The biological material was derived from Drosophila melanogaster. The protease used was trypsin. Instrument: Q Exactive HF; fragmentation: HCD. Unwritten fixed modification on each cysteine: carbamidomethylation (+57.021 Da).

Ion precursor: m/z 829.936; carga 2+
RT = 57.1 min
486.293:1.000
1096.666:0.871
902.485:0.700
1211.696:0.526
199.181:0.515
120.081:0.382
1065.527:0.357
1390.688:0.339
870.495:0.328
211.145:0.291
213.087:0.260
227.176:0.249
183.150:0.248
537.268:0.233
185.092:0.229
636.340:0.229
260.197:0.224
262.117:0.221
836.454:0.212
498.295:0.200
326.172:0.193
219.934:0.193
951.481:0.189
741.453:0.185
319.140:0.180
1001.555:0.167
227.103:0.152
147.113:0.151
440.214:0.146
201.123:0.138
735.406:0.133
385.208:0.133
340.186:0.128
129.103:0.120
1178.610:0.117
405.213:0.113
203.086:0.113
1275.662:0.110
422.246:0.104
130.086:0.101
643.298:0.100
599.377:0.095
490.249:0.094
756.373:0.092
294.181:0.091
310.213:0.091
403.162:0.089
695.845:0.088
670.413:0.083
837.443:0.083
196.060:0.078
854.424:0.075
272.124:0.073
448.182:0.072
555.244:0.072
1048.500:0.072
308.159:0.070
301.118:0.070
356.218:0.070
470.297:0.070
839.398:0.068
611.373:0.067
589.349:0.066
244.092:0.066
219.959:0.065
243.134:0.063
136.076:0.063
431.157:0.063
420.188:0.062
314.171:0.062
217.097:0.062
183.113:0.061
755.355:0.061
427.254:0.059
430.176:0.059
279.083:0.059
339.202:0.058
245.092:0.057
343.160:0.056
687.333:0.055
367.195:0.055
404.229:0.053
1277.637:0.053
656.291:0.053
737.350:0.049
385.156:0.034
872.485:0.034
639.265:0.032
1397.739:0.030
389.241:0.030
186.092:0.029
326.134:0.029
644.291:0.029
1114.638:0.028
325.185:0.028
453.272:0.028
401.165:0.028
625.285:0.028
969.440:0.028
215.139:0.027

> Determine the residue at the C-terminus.
It is lysine (K).

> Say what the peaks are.
| m/z | ion |
|---|---|
| 147.113 | y1 |
| 260.197 | y2 |
| 389.241 | y3 |
| 589.349 | y5 |
| 902.485 | y8 |
| 1001.555 | y9 |
| 1114.638 | y10 |
| 1211.696 | y11 |
| 1397.739 | y13 |
| 262.117 | b2 |
| 319.140 | b3 |
| 448.182 | b4 |
| 129.103 | y1-18 |
| 130.086 | y1-17 |
| 245.092 | b2-17 |
| 430.176 | b4-18 |
| 431.157 | b4-17 |
| 420.188 | a4 |
| 310.213 | int PIV |
| 340.186 | int EPI |
| 356.218 | int IEI |
| 401.165 | int PSES |
| 643.298 | int PSESIE |
| 120.081 | F immonium |

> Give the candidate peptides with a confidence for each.
FNGEPIVPSESIEIK (99%)